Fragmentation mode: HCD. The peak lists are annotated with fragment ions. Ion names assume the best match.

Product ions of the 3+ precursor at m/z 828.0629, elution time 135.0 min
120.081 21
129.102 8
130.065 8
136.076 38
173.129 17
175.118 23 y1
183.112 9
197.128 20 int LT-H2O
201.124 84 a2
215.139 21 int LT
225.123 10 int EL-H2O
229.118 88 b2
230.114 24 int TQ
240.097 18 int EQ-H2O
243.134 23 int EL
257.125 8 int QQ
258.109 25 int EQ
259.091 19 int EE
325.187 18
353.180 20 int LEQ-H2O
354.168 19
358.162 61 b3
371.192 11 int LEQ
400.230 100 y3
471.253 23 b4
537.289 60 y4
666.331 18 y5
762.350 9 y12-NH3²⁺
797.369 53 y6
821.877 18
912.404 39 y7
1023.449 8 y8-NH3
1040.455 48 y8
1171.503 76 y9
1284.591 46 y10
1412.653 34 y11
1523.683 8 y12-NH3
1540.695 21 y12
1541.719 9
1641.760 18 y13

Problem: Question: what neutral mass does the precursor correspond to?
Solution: 2481.167 Da, where the mass equals 3 times (m/z − 1.00728).

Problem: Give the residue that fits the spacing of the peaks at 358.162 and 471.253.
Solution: Gap 113.091: leucine or isoleucine (L/I), residue mass 113.084.

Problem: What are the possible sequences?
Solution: VEELEQLTQQLMQDMEHPQR [high, 99%]

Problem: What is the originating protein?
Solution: Zyxin (ZYX, Q15942), residues 356 to 375.